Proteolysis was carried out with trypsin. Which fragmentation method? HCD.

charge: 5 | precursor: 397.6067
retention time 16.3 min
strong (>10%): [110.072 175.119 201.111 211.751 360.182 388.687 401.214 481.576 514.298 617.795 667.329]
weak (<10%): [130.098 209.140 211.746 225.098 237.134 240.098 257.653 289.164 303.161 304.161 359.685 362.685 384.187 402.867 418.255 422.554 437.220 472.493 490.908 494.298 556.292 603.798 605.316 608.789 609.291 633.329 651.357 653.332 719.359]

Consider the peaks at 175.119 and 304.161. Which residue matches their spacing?
The spacing of 129.042 matches glutamate (E), whose residue mass is 129.043.

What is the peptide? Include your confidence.
PDRVHNPGHSHVHLPER (0.99)

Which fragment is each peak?
Imm-H (110.072) | y1 (175.119) | y3^2+ (201.111) | internal VH-28 (209.140) | internal HS (225.098) | internal VH (237.134) | y4^2+ (257.653) | b5^2+ (303.161) | y2 (304.161) | b6^2+ (360.182) | y3-17 (384.187) | y3 (401.214) | y11^3+ (422.554) | b8^2+ (437.220) | b13^3+ (490.908) | y4 (514.298) | y9^2+ (556.292) | b5 (605.316) | b11-18^2+ (608.789) | b11-18^2+ iso1 (609.291) | b11^2+ (617.795) | y11^2+ (633.329) | y5 (651.357) | b12^2+ (667.329) | b6 (719.359)

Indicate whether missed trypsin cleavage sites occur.
Missed after R3; count 1.

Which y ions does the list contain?
y1, y2, y3, y4, y5, y9 and y11.